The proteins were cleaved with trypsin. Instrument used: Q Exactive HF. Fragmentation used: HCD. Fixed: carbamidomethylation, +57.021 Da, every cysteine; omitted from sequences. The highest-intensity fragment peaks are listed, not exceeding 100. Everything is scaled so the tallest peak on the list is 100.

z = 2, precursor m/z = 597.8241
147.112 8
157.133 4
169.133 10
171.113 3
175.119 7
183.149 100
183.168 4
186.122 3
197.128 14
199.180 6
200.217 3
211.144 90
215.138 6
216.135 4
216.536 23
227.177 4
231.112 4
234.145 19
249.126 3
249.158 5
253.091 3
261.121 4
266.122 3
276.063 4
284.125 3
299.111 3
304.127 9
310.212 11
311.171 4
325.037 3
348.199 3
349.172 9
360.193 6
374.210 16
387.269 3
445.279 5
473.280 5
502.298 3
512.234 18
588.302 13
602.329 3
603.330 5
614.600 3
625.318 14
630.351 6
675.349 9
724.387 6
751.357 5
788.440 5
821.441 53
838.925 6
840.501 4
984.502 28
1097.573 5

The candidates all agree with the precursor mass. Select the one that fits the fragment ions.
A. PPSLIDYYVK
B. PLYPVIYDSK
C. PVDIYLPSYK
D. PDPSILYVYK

B fits best. Matches (b and y ions) = 2 for A, 10 for B, 4 for C and 2 for D.

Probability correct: 99%
Assignments: y1 = 147.112; internal PV-CO = 169.133; a2 = 183.149; internal PV = 197.128; b2 = 211.144; y2-H2O = 216.135; y2 = 234.145; internal YP = 261.121; internal PVI = 310.212; y3 = 349.172; internal YPV = 360.193; b3 = 374.210; y4 = 512.234; internal PVIYD = 588.302; y5 = 625.318; y6 = 724.387; y7 = 821.441; y8 = 984.502